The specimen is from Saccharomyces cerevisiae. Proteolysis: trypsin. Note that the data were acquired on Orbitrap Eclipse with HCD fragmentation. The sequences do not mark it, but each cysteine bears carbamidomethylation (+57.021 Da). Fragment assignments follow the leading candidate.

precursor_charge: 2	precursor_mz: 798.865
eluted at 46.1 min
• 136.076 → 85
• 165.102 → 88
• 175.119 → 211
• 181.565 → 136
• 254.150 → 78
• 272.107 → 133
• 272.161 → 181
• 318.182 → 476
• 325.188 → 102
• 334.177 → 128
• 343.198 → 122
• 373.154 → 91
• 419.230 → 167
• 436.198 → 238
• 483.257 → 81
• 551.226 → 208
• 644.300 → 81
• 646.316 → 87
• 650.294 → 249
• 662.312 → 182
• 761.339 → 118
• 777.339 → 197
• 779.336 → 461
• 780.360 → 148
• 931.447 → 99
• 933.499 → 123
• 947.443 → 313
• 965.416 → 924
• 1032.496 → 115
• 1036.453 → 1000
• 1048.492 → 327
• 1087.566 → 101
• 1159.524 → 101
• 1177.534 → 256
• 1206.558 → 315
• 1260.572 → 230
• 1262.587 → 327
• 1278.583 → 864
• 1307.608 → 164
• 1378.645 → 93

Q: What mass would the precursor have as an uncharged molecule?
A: 1595.715 Da; that is (m/z − 1.00728) times 2.

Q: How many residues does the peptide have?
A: 13 residues.

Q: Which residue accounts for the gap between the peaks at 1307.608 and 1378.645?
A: Gap: 71.037 | Match: alanine (A) | Residue mass: 71.037

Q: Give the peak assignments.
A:
y1: 175.119
y3: 436.198
y4: 551.226
y5: 650.294
y6: 779.336
y7: 965.416
y8: 1036.453
y9: 1206.558
y10: 1307.608
y11: 1378.645
b3-H2O: 272.107
b4-H2O: 373.154
TK(ac)-H2O internal: 254.150
TK(ac) internal: 272.161
ATK(ac)-H2O internal: 325.188
ATK(ac) internal: 343.198

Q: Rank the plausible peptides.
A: MSATK(ac)AWEVDTCR
P(correct): 0.99

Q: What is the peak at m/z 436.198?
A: m/z 436.198 is due to y3, that is, the last 3 residues (TCR), charge 1+.

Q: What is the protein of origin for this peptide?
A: Coatomer subunit alpha (COP1, P53622), residues 238 to 250.